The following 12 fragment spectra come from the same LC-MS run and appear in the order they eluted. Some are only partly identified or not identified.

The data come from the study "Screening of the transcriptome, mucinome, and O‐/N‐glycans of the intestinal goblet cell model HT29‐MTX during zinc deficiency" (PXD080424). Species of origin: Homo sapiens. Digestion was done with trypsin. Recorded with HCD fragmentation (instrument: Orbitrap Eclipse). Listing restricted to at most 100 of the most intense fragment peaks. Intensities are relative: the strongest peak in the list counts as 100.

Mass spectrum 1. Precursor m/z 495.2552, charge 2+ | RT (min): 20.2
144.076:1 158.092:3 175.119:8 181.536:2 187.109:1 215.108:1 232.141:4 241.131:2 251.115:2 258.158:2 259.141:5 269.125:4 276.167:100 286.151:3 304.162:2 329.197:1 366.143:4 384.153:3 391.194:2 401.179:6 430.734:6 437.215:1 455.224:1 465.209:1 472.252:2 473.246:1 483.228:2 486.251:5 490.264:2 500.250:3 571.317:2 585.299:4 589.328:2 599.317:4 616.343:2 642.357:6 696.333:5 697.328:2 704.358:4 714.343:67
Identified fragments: 175.119 (y1), 286.151 (y2), 401.179 (y3), 500.250 (y4), 599.317 (y5), 391.194 (b3), 490.264 (b4), 589.328 (b5), 704.358 (b6), 158.092 (y1-NH3), 269.125 (y2-NH3), 384.153 (y3-NH3), 483.228 (y4-NH3), 472.252 (b4-H2O), 473.246 (b4-NH3), 571.317 (b5-H2O), 486.251 (parent-H2O^2+)
Possible peptides:
  NYIVVDE(-18.01)R | moderate, 70%
  NYIVVD(-18.01)ER | very weak, 20%
Precursor neutral mass: 988.496 Da

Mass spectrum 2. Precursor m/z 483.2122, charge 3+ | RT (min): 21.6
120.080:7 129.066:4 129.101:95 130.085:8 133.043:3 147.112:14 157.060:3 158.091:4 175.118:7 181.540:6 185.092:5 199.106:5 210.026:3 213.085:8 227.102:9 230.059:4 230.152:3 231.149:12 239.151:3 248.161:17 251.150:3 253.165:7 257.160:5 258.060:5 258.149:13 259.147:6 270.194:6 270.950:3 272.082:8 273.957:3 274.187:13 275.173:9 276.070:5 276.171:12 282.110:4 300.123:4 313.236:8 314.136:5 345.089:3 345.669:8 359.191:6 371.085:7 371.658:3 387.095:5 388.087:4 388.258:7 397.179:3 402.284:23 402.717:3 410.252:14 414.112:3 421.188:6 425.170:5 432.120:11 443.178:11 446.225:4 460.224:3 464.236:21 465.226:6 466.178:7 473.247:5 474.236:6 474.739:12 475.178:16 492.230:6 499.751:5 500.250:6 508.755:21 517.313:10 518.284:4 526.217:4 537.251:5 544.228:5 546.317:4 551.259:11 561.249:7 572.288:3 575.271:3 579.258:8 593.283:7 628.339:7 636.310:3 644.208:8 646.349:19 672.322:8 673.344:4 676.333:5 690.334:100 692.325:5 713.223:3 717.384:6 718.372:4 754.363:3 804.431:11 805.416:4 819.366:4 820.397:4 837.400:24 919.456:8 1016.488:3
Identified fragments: 147.112 (y1), 402.284 (y3), 517.313 (y4), 646.349 (y5), 717.384 (y6), 359.191 (y6^2+), 804.431 (y7), 402.717 (y7^2+), 919.456 (y8), 460.224 (y8^2+), 1016.488 (y9), 508.755 (y9^2+), 345.089 (b3), 432.120 (b4), 644.208 (b6), 129.101 (y1-H2O), 130.085 (y1-NH3), 628.339 (y5-H2O), 499.751 (y9-H2O^2+), 500.250 (y9-NH3^2+), 414.112 (b4-H2O), 713.223 (b7-H2O), 133.043 (a1), 230.059 (a2)
Possible peptides:
  C(+57.02)D(-18.01)SSPDSAEDVRK | weak, 40%
  C(+57.02)DSS(-18.01)PDSAEDVRK | very weak, 25%
  C(+57.02)DS(-18.01)SPDSAEDVRK | very weak, 25%
Precursor neutral mass: 1446.615 Da

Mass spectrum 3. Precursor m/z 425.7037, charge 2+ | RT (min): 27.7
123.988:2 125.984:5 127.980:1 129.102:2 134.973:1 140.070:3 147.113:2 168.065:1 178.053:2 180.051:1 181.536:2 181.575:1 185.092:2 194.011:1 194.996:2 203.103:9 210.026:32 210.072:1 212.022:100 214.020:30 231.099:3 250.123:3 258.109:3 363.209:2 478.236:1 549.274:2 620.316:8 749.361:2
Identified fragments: 147.113 (y1), 250.123 (y2), 363.209 (y3), 478.236 (y4), 549.274 (y5), 620.316 (y6), 749.361 (y7), 231.099 (b2), 129.102 (y1-H2O), 203.103 (a2)
Possible peptides:
  TEAADLCK | strong, 90%
Modifications: none | Explained intensity: 15% | Precursor neutral mass: 849.393 Da

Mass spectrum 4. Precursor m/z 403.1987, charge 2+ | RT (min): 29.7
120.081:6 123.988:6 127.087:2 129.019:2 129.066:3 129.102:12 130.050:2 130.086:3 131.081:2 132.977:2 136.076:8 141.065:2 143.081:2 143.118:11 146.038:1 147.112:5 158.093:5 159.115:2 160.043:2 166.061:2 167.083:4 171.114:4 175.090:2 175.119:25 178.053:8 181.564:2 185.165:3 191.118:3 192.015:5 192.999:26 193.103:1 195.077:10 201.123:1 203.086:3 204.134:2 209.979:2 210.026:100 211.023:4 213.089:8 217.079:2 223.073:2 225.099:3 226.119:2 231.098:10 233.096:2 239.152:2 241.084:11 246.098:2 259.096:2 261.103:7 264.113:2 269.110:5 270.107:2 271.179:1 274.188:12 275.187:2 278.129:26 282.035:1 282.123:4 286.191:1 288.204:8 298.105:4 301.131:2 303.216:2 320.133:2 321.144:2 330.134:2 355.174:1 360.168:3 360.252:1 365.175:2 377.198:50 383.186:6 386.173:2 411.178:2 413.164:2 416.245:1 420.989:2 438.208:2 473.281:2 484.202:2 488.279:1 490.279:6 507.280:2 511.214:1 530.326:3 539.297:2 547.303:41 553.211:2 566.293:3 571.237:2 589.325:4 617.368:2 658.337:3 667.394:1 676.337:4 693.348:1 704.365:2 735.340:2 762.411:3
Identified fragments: 175.119 (y1), 278.129 (y2), 377.198 (y3), 490.279 (y4), 547.303 (y5), 259.096 (b2), 158.093 (y1-NH3), 261.103 (y2-NH3), 360.168 (y3-NH3), 658.337 (y6-H2O), 241.084 (b2-H2O), 298.105 (b3-H2O), 231.098 (a2)
Possible peptides:
  EEGLVCR | very strong, 99%
Modifications: none | Explained intensity: 33% | Precursor neutral mass: 804.383 Da

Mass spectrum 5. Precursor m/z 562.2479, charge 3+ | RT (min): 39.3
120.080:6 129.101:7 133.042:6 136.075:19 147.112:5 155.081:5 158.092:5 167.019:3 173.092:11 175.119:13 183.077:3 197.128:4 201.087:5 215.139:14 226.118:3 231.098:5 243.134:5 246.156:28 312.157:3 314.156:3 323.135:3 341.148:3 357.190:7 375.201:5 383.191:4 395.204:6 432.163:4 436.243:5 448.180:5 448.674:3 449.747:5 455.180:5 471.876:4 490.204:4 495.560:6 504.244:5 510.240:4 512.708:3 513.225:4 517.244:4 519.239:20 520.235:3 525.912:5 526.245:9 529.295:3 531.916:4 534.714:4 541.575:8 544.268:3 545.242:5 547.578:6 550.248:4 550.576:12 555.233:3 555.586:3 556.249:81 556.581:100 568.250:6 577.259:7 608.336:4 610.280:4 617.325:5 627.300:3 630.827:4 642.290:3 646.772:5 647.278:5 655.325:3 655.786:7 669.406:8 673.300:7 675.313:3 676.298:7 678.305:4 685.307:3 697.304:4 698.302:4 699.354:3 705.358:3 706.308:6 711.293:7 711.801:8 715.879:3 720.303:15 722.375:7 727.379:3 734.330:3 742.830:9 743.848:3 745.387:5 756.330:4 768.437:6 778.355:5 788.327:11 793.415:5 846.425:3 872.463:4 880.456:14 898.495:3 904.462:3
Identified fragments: -
Possible peptides: none found
Precursor neutral mass: 1683.722 Da

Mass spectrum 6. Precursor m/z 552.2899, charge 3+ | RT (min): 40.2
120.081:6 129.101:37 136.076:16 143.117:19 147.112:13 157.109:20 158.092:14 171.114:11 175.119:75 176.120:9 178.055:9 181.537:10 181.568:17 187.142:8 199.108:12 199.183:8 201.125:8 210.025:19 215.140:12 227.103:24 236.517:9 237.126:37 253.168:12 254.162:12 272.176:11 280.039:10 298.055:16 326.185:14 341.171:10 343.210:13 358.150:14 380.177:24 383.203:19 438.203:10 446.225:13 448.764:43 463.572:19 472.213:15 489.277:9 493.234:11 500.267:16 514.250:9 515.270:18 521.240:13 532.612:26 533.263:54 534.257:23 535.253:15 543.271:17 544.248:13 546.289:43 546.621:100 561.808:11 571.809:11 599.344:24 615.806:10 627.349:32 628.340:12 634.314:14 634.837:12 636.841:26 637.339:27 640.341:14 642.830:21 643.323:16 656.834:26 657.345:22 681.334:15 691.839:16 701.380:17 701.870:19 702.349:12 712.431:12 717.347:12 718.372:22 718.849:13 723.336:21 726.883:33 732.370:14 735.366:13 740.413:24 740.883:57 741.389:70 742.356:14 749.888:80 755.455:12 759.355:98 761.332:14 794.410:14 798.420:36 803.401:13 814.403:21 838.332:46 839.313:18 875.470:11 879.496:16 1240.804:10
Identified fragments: 175.119 (y1), 343.210 (y3), 446.225 (y4), 533.263 (y5), 759.355 (y7), 380.177 (y7^2+), 636.841 (y11^2+), 749.888 (y13^2+), 254.162 (b2), 383.203 (b3), 514.250 (b4), 740.413 (b6), 448.764 (b7^2+), 561.808 (b9^2+), 656.834 (b11^2+), 740.883 (b13^2+), 157.109 (y1-H2O), 158.092 (y1-NH3), 326.185 (y3-NH3), 879.496 (b7-NH3), 732.370 (b13-NH3^2+), 546.289 (parent-H2O^3+), 546.621 (parent-NH3^3+), 176.120 (y1 isotope), 637.339 (y11^2+ isotope), 741.389 (b13^2+ isotope)
Possible peptides:
  RPEMLLRPESCPAR | very strong, 99%
Modifications: none | Explained intensity: 44% | Precursor neutral mass: 1653.848 Da

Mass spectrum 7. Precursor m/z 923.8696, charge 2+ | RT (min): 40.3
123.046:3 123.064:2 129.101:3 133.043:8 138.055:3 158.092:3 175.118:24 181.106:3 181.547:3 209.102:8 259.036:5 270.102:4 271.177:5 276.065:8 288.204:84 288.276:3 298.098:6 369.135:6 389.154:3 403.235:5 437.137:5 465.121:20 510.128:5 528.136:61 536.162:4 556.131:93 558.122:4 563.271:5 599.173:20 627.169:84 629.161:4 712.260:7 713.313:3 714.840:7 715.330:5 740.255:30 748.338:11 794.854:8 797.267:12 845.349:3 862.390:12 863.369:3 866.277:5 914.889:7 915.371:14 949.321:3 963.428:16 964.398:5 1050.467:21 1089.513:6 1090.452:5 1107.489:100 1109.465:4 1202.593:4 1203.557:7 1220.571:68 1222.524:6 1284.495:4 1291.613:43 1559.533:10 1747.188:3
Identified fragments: -
Possible peptides: no confident match
Precursor neutral mass: 1845.725 Da

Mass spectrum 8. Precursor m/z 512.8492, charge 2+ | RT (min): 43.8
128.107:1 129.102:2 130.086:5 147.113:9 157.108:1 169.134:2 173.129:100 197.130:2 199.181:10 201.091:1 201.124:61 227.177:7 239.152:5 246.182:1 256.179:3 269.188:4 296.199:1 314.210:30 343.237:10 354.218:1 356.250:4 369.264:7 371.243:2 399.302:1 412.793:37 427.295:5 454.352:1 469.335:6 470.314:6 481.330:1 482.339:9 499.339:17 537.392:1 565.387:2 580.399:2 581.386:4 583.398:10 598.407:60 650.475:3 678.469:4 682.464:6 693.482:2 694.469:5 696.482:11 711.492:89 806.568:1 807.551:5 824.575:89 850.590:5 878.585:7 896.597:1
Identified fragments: 147.113 (y1), 694.469 (b6), 807.551 (b7), 878.585 (b8), 129.102 (y1-H2O), 130.086 (y1-NH3), 201.124 (y2-NH3), 314.210 (y3-NH3), 197.130 (b2-H2O), 850.590 (a8)
Possible peptides:
  LTIRLPLAK | very weak, 25%
Precursor neutral mass: 1023.684 Da

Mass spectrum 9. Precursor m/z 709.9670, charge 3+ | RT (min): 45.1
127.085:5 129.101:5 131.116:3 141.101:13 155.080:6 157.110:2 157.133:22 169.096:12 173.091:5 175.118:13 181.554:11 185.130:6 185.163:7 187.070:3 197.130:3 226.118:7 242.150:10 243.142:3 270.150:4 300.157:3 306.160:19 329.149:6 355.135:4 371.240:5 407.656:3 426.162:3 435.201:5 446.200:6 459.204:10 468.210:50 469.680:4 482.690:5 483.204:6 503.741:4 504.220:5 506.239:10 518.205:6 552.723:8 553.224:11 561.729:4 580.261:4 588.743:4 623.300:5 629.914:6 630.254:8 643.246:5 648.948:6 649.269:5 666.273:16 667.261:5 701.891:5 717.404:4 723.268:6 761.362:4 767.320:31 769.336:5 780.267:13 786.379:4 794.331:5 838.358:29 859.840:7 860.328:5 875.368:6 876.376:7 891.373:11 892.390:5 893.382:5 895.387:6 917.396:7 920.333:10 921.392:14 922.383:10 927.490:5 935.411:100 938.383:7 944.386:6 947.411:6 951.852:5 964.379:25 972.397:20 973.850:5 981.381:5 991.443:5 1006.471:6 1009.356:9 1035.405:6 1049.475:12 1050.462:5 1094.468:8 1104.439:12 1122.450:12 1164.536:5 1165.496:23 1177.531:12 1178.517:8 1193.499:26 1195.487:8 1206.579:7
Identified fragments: 175.118 (y1), 306.160 (y2), 435.201 (y3), 506.239 (y4), 666.273 (y5), 767.320 (y6), 838.358 (y7), 935.411 (y8), 468.210 (y8^2+), 1164.536 (y11), 859.840 (y16^2+), 972.397 (y19^2+), 185.130 (b2), 242.150 (b3), 964.379 (b10), 1035.405 (b11), 1122.450 (b12), 1193.499 (b13), 157.110 (y1-H2O), 917.396 (y8-H2O), 459.204 (y8-H2O^2+), 1104.439 (b12-H2O), 157.133 (a2), 1165.496 (a13), 141.101 (internal-PA-CO), 169.096 (internal-PA), 173.091 (internal-AT), 187.070 (internal-AD), 226.118 (internal-GPA), 630.254 (internal-PATC(+57.02)AE)
Possible peptides:
  ALGPAGC(+57.02)EADASAPATC(+57.02)AEMR + a sodium ion in place of a proton (+21.982 Da) (site open) | strong, 90%
Precursor neutral mass: 2126.879 Da

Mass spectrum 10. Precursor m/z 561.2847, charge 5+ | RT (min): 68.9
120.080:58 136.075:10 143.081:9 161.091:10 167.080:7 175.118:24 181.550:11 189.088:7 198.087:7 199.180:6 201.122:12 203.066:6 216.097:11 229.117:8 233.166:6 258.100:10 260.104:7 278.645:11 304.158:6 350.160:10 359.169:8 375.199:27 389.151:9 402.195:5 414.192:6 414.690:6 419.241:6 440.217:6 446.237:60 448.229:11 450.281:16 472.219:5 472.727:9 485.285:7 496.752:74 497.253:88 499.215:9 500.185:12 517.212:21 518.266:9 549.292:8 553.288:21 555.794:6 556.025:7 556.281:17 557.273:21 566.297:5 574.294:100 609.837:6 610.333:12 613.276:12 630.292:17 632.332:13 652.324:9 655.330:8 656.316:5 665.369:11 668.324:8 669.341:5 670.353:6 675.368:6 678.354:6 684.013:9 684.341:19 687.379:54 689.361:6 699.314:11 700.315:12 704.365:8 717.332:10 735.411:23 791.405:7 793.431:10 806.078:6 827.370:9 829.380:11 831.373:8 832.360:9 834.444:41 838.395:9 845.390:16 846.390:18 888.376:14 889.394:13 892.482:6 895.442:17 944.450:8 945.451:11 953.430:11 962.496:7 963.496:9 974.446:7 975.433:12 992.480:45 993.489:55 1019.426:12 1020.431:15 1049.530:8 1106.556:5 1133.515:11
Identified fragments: 175.118 (y1), 304.158 (y2), 375.199 (y3), 446.237 (y4), 574.294 (y5), 687.379 (y6), 834.444 (y7), 962.496 (y8), 1049.530 (y9), 556.281 (y5-H2O), 557.273 (y5-NH3), 278.645 (y5-H2O^2+), 670.353 (y6-NH3), 895.442 (y15-NH3^2+), 1106.556 (b10-NH3), 553.288 (b10-H2O^2+), 389.151 (internal-QME), 120.080 (imm. F), 963.496 (y8 isotope)
Possible peptides:
  KIQ(+0.98)ASTM(+15.99)AFKQMEQISQFLQAAER isolated at M+1 | very weak, 30%
  KIQASTM(+15.99)AFKQMEQ(+0.98)ISQFLQAAER isolated at M+1 | very weak, 25%
  KIQASTM(+15.99)AFKQ(+0.98)MEQISQFLQAAER isolated at M+1 | very weak, 20%
  KIQASTMAFKQM(+15.99)EQISQFLQAAER isolated at M+2 | very weak, 5%
Precursor neutral mass: 2801.387 Da (M+1 peak)

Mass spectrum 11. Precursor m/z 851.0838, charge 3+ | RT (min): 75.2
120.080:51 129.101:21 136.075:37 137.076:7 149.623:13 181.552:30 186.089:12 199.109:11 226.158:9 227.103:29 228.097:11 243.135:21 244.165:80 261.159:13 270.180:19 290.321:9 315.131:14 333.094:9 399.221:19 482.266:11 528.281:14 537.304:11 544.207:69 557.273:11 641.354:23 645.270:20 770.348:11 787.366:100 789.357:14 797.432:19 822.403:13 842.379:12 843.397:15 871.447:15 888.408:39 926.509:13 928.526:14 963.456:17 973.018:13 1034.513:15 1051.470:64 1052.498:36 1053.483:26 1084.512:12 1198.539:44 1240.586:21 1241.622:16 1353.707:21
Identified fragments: 244.165 (y2), 787.366 (y7), 888.408 (y8), 1051.470 (y9), 1198.539 (y10), 270.180 (b3), 399.221 (b4), 641.354 (b6), 797.432 (b8), 1240.586 (b12), 1353.707 (b13), 770.348 (y7-NH3), 129.101 (a2), 227.103 (internal-PE), 243.135 (internal-LE), 261.159 (internal-LF), 544.207 (internal-PEMAD), 120.080 (imm. F), 136.075 (imm. Y), 137.076 (imm. Y isotope)
Possible peptides:
  GVLELEGVEGQELFYTPEMADPK | strong, 90%
Modifications: none | Explained intensity: 63% | Precursor neutral mass: 2550.230 Da | Specificity: one end was not made by the enzyme

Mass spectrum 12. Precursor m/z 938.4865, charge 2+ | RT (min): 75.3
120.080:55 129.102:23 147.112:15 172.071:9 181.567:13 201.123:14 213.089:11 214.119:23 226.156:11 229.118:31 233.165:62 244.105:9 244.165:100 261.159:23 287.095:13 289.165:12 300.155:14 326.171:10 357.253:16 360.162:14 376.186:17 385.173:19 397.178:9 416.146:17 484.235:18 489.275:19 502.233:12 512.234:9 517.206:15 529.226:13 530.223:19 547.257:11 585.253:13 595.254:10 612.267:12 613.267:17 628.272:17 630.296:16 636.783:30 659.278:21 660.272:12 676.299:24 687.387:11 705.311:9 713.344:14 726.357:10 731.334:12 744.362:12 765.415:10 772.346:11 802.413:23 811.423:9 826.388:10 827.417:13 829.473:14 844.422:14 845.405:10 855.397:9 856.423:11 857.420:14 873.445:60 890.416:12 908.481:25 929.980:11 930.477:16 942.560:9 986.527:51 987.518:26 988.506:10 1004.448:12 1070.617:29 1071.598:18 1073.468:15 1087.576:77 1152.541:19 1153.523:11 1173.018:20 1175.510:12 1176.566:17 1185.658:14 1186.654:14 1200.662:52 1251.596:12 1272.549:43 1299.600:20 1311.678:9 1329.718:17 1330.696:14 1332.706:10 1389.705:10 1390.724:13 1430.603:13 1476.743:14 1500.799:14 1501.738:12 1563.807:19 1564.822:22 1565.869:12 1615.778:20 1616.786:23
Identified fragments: 147.112 (y1), 244.165 (y2), 357.253 (y3), 687.387 (y6), 802.413 (y7), 873.445 (y8), 986.527 (y9), 1087.576 (y10), 1200.662 (y11), 1329.718 (y12), 1500.799 (y14), 1615.778 (y15), 261.159 (b2), 376.186 (b3), 547.257 (b5), 676.299 (b6), 890.416 (b8), 129.102 (y1-H2O), 226.156 (y2-H2O), 856.423 (y8-NH3), 1311.678 (y12-H2O), 530.223 (b5-NH3), 659.278 (b6-NH3), 772.346 (b7-NH3), 233.165 (a2), 929.980 (parent-NH3^2+), 300.155 (internal-LAD), 120.080 (imm. F), 930.477 (parent-NH3^2+ isotope), 1616.786 (y15 isotope)
Possible peptides:
  FLDGNELTLADCNLLPK | very strong, 99%
Modifications: none | Explained intensity: 44% | Precursor neutral mass: 1874.958 Da